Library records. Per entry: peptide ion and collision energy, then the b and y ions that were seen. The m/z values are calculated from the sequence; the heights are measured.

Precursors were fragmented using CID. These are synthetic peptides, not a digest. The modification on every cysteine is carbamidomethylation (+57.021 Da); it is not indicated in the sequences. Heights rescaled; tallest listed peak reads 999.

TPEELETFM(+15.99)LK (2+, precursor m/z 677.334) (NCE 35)
199.108	60	b2
260.197	50	y2
328.150	120	b3
407.232	150	y3
449.241	20	y7²⁺
457.193	260	b4
554.301	290	y4
570.277	230	b5
578.284	30	y9²⁺
626.810	999	y10²⁺
655.348	709	y5
699.320	150	b6
784.391	839	y6
800.367	60	b7
897.475	619	y7
947.436	50	b8
1026.518	360	y8
1094.471	50	b9
1155.560	290	y9
1207.555	60	b10
1252.613	20	y10

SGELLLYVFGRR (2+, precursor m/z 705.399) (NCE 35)
274.103	170	b3
331.220	75	y2
387.187	264	b4
388.242	132	y3
399.224	132	y6²⁺
455.767	75	y7²⁺
500.271	302	b5
512.309	151	y8²⁺
535.310	226	y4
568.851	999	y9²⁺
613.356	396	b6
618.343	320	b11²⁺
633.372	528	y10²⁺
634.378	377	y5
661.883	189	y11²⁺
776.419	132	b7
797.442	302	y6
875.487	113	b8
910.526	283	y7
1022.556	38	b9
1023.610	94	y8
1136.694	57	y9
1235.678	415	b11

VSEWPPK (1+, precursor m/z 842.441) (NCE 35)
244.166	60	y2
316.150	20	b3
341.218	999	y3
502.230	40	b4
527.298	679	y4
599.282	170	b5
656.340	30	y5
696.335	30	b6
743.372	30	y6

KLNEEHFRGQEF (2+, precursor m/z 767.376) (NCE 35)
242.186	20	b2
295.129	20	y2
356.229	30	b3
423.187	20	y3
449.725	20	b7²⁺
460.722	40	y7²⁺
480.209	20	y4
485.272	60	b4
525.244	30	y8²⁺
527.775	70	b8²⁺
556.286	140	b9²⁺
589.765	30	y9²⁺
614.314	140	b5
620.315	330	b10²⁺
636.310	410	y5
646.786	639	y10²⁺
684.836	909	b11²⁺
703.328	869	y11²⁺
751.373	230	b6
783.378	609	y6
898.442	210	b7
920.437	999	y7
1049.480	529	y8
1054.543	200	b8
1111.564	80	b9
1178.522	230	y9
1239.623	30	b10
1292.565	340	y10
1405.650	140	y11

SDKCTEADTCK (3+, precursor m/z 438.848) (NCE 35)
147.113	20	y1
203.066	110	b2
204.599	20	y3²⁺
246.100	20	b4²⁺
262.113	60	y4²⁺
296.623	70	b5²⁺
297.631	330	y5²⁺
307.143	180	y2
331.161	20	b3
361.145	679	b6²⁺
362.153	180	y6²⁺
396.663	370	b7²⁺
408.191	240	y3
412.676	80	y7²⁺
454.177	100	b8²⁺
491.192	80	b4
492.692	40	y8²⁺
504.701	100	b9²⁺
523.218	629	y4
556.739	240	y9²⁺
584.716	50	b10²⁺
592.240	110	b5
594.255	999	y5
614.253	70	y10²⁺
721.282	160	b6
723.298	70	y6
792.319	20	b7

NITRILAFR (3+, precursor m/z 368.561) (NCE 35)
228.134	110	b2
299.687	10	b5²⁺
322.187	20	y2
356.229	30	b6²⁺
388.250	10	y6²⁺
393.224	120	y3
438.774	999	y7²⁺
495.316	40	y8²⁺
506.309	20	y4
598.367	20	b5

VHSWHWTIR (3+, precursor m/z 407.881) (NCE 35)
175.119	25	y1
237.135	395	b2
288.203	111	y2
324.167	234	b3
356.698	222	y5²⁺
389.251	234	y3
417.196	62	b6²⁺
449.738	99	y6²⁺
467.720	25	b7²⁺
493.254	999	y7²⁺
561.783	259	y8²⁺
575.330	345	y4
647.305	99	b5
712.389	49	y5

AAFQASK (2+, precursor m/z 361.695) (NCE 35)
143.081	280	b2
147.113	30	y1
234.145	70	y2
290.658	330	y5²⁺
305.182	70	y3
326.177	40	y6²⁺
418.208	30	b4
433.241	120	y4
489.246	40	b5
576.278	30	b6
580.309	999	y5
651.346	70	y6

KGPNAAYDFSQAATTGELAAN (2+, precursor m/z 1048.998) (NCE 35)
388.219	60	y4
397.219	20	b4
468.257	30	b5
517.262	20	y5
539.294	100	b6
574.283	80	y6
661.312	20	b13²⁺
675.331	130	y7
702.357	180	b7
711.836	50	b14²⁺
762.360	30	b15²⁺
776.378	200	y8
790.871	20	b16²⁺
817.384	180	b8
847.416	180	y9
855.392	460	b17²⁺
911.934	639	b18²⁺
918.453	120	y10
947.453	999	b19²⁺
964.452	310	b9
982.971	969	b20²⁺
1051.484	20	b10
1133.543	80	y12
1179.543	230	b11
1250.580	290	b12
1280.612	70	y13
1321.617	460	b13
1395.639	40	y14
1422.665	240	b14
1523.713	210	b15
1558.702	50	y15
1580.734	40	b16
1629.739	30	y16
1700.776	30	y17
1709.777	110	b17
1822.861	20	b18